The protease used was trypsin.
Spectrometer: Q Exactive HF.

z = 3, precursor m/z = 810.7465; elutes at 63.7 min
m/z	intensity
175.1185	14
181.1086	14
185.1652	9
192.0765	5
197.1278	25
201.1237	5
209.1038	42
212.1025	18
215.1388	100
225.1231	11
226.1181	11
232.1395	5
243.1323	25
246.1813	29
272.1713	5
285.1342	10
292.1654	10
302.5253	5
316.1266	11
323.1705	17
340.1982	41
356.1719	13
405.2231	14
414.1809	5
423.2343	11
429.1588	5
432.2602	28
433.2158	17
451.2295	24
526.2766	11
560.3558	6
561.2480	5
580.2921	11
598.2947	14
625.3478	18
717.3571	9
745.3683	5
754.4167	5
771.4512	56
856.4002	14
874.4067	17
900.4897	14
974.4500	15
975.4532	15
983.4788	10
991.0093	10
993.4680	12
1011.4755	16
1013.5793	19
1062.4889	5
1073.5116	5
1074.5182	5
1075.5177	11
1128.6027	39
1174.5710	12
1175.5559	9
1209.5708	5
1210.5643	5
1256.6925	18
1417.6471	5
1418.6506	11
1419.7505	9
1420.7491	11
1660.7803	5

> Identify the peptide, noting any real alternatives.
EIAHFFEHYKDLEPNKWVK
Match confidence: 99%

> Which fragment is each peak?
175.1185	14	?
181.1086	14	int AH-CO
185.1652	9	?
192.0765	5	?
197.1278	25	?
201.1237	5	?
209.1038	42	int AH
212.1025	18	int PN
215.1388	100	a2
225.1231	11	b2-H2O
226.1181	11	b4++
232.1395	5	?
243.1323	25	b2
246.1813	29	y2
272.1713	5	y4-NH3++
285.1342	10	int HF
292.1654	10	int YK
302.5253	5	?
316.1266	11	?
323.1705	17	?
340.1982	41	int PNK
356.1719	13	int AHF
405.2231	14	?
414.1809	5	?
423.2343	11	a4
429.1588	5	?
432.2602	28	y3
433.2158	17	b4-H2O
451.2295	24	b4
526.2766	11	int PNKW
560.3558	6	y4
561.2480	5	int HFFE
580.2921	11	b5-H2O
598.2947	14	b5
625.3478	18	int PNKWV
717.3571	9	?
745.3683	5	b6
754.4167	5	y6-NH3
771.4512	56	y6
856.4002	14	b7-H2O
874.4067	17	b7
900.4897	14	y7
974.4500	15	?
975.4532	15	?
983.4788	10	?
991.0093	10	?
993.4680	12	b8-H2O
1011.4755	16	b8
1013.5793	19	y8
1062.4889	5	?
1073.5116	5	?
1074.5182	5	?
1075.5177	11	?
1128.6027	39	y9
1174.5710	12	?
1175.5559	9	?
1209.5708	5	?
1210.5643	5	?
1256.6925	18	y10
1417.6471	5	b11
1418.6506	11	?
1419.7505	9	y11
1420.7491	11	y11 isotope
1660.7803	5	?

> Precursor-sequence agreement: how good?
That is an error of +0.4 ppm, since the calculated m/z is 810.7462.

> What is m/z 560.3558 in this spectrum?
m/z 560.3558 corresponds to y4, i.e. the last 4 residues (KWVK), charge 1+.